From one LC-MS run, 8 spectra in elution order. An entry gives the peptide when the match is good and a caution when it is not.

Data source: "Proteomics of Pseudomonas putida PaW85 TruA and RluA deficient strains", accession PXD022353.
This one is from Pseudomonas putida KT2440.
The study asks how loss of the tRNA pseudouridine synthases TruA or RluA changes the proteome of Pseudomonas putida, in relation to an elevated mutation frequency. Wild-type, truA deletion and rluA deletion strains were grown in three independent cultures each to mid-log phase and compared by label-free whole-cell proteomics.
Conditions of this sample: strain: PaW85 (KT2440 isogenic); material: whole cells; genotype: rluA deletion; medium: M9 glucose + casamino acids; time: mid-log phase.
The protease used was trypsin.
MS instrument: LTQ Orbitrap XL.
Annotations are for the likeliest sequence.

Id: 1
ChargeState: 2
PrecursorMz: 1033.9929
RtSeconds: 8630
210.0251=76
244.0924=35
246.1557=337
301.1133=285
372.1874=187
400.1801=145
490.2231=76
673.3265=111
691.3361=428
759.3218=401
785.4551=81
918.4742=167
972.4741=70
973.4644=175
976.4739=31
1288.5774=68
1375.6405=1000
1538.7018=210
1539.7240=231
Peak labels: b2 244.0924, y2 246.1557, b3 301.1133, a4 372.1874, b4 400.1801, y4 490.2231, b6-H2O 673.3265, b6 691.3361, y7 759.3218, y13 1375.6405, y14 1538.7018
First choice: DQGVKYPTGFTIPGDEDAR picked at isotope +1
Confidence: 0.90
Not ruled out: DQGVKYPTGFTIPGDDEAR picked at isotope +1, probability 0.05
Formula: C90H136N24O32
Calculated mass: 2064.9752 Da
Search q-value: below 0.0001
From protein: D-arabinose 1-dehydrogenase (PP_4932, Q88D95)
Species: Pseudomonas putida
Residues whose order the peaks leave open: D1-Q2, P7-I12, P13-D15, E16-D17, A18-R19

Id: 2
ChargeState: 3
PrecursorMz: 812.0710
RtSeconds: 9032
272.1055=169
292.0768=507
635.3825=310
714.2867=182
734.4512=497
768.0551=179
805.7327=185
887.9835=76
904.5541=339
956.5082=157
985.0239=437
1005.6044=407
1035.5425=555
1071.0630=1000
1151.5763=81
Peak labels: b2 292.0768, y5 635.3825, y6 734.4512, y15++ 887.9835, y8 904.5541, y16++ 956.5082, y17++ 985.0239, y9 1005.6044, y18++ 1035.5425, y19++ 1071.0630
First choice: MC[Carbamidomethyl]ATGHRPIC[Carbamidomethyl]QDTGIVTVFIR picked at isotope +2
Confidence: 0.90
Formula: C103H170N32O30S3
Calculated mass: 2431.1923 Da
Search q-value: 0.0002
From protein: Fumarate hydratase class I (PP_0897, Q88PF3)
Species: Pseudomonas putida
Residues whose order the peaks leave open: M1-C2, R7-D12, G14-I15, T17-R21

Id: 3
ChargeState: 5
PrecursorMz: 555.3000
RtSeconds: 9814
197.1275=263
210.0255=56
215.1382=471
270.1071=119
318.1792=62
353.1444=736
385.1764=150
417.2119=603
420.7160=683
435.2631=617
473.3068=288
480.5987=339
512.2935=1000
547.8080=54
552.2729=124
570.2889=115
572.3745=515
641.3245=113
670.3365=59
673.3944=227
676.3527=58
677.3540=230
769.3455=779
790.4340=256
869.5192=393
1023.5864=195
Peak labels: y8++ 435.2631, b6 670.3365, y6 673.3944, y8 869.5192
First choice: VKPSEEVAAWGSFKADSIPVEIAGKR picked at isotope +1
Confidence: 0.60

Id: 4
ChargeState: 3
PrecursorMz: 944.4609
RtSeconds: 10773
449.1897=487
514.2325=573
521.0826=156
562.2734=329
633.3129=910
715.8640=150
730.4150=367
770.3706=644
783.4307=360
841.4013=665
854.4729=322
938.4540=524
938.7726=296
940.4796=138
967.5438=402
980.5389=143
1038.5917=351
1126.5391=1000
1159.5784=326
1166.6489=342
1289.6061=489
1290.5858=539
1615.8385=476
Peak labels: y4 449.1897, y5 562.2734, y6 633.3129, y7 770.3706, b7 783.4307, y8 841.4013, b8 854.4729, precursor-NH3+++ 938.4540, y9 940.4796, b9 967.5438, b10 1038.5917, y11 1126.5391, b11 1166.6489, y12 1289.6061
First choice: ADRIIVDAIAQC[Carbamidomethyl]SQYGEVAHALGC[Carbamidomethyl]GR picked at isotope +1
Confidence: 0.98
Formula: C118H192N38O39S2
Calculated mass: 2829.3650 Da
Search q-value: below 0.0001
From protein: Ornithine cyclodeaminase/mu-crystallin family protein (PP_3190, Q88I12)
Species: Pseudomonas putida
Residues whose order the peaks leave open: A1-D7, C12-Q14, G16-E17, G23-R26

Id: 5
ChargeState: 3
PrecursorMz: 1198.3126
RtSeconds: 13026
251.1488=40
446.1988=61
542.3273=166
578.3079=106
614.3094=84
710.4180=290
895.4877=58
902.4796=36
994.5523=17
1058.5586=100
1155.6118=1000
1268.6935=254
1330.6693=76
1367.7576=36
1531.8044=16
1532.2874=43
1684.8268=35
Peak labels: internal PGYQ 446.1988, y5 542.3273, y11++ 578.3079, y7 710.4180, b10 1058.5586, y11 1155.6118, y12 1268.6935, b13 1330.6693, y13 1367.7576
First choice: QFQLGQSIGVNGTPAIVLESGQVIPGYQPAPQVAK picked at isotope +1
Confidence: 0.60

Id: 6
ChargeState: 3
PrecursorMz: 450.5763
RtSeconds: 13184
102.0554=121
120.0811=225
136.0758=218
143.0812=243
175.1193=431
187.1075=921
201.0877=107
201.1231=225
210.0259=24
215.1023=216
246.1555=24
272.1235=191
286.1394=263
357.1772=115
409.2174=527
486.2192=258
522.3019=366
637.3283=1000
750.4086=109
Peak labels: imm(E) 102.0554, imm(Y) 136.0758, internal AA 143.0812, y1 175.1193, a2 187.1075, internal AE 201.0877, b2 215.1023, y2 246.1555, internal AAE 272.1235, b3 286.1394, b4 357.1772, y3 409.2174, b5 486.2192, y4 522.3019, y5 637.3283, y6 750.4086
First choice: DVAAELLDIYAR picked at isotope +1
Confidence: 0.99
Formula: C60H97N15O20
Calculated mass: 1347.7034 Da
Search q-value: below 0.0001
From protein: Transcription-repair-coupling factor (mfd, Q88KZ1)
Species: Pseudomonas putida
Residues whose order the peaks leave open: D1-V2

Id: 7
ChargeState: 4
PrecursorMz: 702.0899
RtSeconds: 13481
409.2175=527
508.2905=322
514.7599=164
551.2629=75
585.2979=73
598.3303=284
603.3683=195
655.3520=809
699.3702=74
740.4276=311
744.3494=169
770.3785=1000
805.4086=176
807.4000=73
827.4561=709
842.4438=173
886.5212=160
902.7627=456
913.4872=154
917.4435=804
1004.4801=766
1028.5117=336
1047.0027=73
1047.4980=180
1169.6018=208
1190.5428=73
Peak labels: internal LSHA 409.2175, y10++ 585.2979, y5 603.3683, y12++ 699.3702, y6 740.4276, y14++ 807.4000, y7 827.4561, y23+++ 902.7627, y18++ 1047.0027, y18++ iso1 1047.4980, y10 1169.6018
First choice: VSEFIHFAC[Carbamidomethyl]TSEDIN[Deamidated]NLSHALMLR
Confidence: 0.55
Not ruled out: VSEFIHFAC[Carbamidomethyl]TSEDINN[Deamidated]LSHALMLR, probability 0.35
From protein: Adenylosuccinate lyase (purB, Q88FR7)
Species: Pseudomonas putida

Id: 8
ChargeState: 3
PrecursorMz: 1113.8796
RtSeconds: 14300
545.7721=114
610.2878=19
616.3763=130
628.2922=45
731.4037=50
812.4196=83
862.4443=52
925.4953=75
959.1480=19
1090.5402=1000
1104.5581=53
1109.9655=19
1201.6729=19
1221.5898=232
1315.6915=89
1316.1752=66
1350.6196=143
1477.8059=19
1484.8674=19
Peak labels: y10++ 545.7721, b6-H2O 610.2878, y6 616.3763, b6 628.2922, y7 731.4037, b8 812.4196, y8 862.4443, b9 925.4953, y10 1090.5402, y12 1350.6196
First choice: EAIDQALALKPDVITMDYEMPMMDGITAVR picked at isotope +2
Confidence: 0.65
Not ruled out: EAIDQAIALKPDVITMDYEMPMMDGITAVR picked at isotope +2, probability 0.25